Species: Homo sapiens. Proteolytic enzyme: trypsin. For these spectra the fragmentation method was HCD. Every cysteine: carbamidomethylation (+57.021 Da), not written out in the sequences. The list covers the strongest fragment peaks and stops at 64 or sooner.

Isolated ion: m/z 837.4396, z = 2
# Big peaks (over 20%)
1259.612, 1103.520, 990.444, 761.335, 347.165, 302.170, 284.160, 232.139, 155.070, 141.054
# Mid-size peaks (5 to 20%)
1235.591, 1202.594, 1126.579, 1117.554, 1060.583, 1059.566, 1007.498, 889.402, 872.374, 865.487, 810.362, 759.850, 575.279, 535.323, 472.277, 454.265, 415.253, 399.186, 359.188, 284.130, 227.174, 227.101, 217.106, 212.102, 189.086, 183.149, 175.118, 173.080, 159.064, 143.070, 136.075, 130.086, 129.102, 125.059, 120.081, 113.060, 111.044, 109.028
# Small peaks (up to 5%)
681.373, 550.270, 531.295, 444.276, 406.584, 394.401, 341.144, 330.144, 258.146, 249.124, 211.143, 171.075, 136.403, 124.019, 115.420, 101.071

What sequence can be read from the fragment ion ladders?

Precursor m/z = 837.4396, charge = 2+, neutral mass = 1672.865 Da.

y ions read from the C-terminal end; the starting point is water plus a proton (19.018):
y1 175.118: +156.100 = R
y2 232.139: +57.021 = G
y3 347.165: +115.026 = perhaps D
y5 575.279: +228.114 = perhaps D + L/I, or E + V (order unknown)
y7 761.335: +186.056 = perhaps A + D, or E + G (order unknown)
y8 889.402: +128.067 = Q
y9 990.444: +101.042 = T
y10 1103.520: +113.076 = L/I
y11 1202.594: +99.074 = V
y12 1259.612: +57.018 = G
Intact peptide (MH+) less the final y ion: 414.26 = an unresolved gap

b ions: N-terminus first, starting mass one proton (1.007):
b2 189.086: +188.079 = perhaps G + M, or S + T (order unknown)
b3 302.170: +113.084 = L/I
b4 415.253: +113.083 = L/I
b5 472.277: +57.024 = G

These singly charged ions give only part of the sequence: [gap 188.079]LLGVLTQ[gap 186.056][gap 228.114][gap 115.026]GR. Mass does not tell L from I, so L stands for either.

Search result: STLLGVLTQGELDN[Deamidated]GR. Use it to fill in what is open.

ST accounts for the 188.079 gap (calc. 188.080).
GE accounts for the 186.056 gap (calc. 186.064).
LD accounts for the 228.114 gap (calc. 228.111).
N[Deamidated] accounts for the 115.026 gap (calc. 115.027).
The peptide's calculated mass is 1672.863 Da.

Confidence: 0.99
Ion assignments: immonium Q 101.071; b(2)-H2O+ 171.075; y(1)+ 175.118; b(2)+ 189.086; int LL 227.174; y(2)+ 232.139; b(3)-H2O+ 284.160; b(3)+ 302.170; y(3)-NH3+ 330.144; y(3)+ 347.165; b(4)+ 415.253; a(5)+ 444.276; b(5)-H2O+ 454.265; b(5)+ 472.277; y(5)+ 575.279; y(7)+ 761.335; y(8)-NH3+ 872.374; y(8)+ 889.402; y(9)+ 990.444; y(10)+ 1103.520; y(11)+ 1202.594; y(12)+ 1259.612